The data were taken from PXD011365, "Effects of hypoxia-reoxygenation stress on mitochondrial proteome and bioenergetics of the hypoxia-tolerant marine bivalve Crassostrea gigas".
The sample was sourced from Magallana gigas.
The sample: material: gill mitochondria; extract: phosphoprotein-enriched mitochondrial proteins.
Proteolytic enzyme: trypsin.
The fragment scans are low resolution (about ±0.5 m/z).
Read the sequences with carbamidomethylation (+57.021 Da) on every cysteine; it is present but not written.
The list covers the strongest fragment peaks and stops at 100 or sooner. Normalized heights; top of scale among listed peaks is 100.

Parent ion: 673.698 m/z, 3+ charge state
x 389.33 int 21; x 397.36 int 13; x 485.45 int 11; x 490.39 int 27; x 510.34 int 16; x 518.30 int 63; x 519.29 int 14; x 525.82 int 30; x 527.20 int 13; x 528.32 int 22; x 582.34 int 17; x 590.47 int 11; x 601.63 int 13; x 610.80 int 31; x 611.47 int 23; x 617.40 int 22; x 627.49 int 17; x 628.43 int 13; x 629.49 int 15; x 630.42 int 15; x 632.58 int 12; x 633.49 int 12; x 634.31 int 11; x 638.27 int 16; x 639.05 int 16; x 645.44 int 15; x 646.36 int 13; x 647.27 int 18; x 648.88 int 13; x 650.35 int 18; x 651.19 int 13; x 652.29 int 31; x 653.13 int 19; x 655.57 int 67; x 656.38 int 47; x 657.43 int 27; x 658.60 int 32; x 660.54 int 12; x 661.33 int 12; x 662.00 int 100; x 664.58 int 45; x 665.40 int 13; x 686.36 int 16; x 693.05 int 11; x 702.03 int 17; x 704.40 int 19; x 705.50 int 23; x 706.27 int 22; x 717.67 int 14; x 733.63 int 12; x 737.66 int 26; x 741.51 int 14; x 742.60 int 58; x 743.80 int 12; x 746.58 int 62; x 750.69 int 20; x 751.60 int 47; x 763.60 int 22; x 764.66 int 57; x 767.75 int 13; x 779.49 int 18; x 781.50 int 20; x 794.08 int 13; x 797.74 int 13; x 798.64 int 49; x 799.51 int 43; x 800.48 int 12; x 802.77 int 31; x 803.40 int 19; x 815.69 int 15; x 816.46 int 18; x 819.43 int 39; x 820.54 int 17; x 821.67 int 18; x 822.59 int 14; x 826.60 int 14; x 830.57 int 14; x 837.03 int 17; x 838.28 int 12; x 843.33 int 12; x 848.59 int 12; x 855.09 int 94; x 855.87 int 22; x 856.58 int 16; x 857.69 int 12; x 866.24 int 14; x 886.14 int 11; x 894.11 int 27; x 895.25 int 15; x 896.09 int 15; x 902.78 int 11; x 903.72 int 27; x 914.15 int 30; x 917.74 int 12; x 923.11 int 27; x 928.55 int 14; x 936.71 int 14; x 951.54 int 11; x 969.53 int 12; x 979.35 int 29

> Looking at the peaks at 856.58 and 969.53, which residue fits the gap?
Gap of 112.95 observed, consistent with residue mass 113.08 for leucine or isoleucine (L/I).

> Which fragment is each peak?
389.33 y(3); 518.30 y(4); 617.40 y(5); 704.40 y(6); 819.43 y(7); 979.35 y(8); 525.82 y(9)++; 582.34 y(10)++; 610.80 y(11)++; 746.58 y(14)++; 802.77 y(15)++; 528.32 b(5); 856.58 b(9); 969.53 b(10); 485.45 b(10)++; 658.60 b(13)++; 702.03 b(14)++; 751.60 b(15)++; 923.11 b(18)++; 742.60 b(15)-H2O++; 914.15 b(18)-H2O++; 686.36 b(7) or y(6)-H2O; 519.29 y(4) M+1; 820.54 y(7) M+1

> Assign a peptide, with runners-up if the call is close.
#1 LTSIIGTIGLACDSVETLR | near certain, 99%

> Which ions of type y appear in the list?
y3, y4, y5, y6, y7, y8, y9, y10, y11, y14 and y15.

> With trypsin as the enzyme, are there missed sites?
No missed cleavages.

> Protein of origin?
Pyruvate kinase (A0A8W8ITB4), residues 29 to 47 (not unique: other genes encoding it, 1).

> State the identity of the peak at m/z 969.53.
For m/z 969.53, the assignment is b(10): the first 10 residues (LTSIIGTIGL), charge 1+.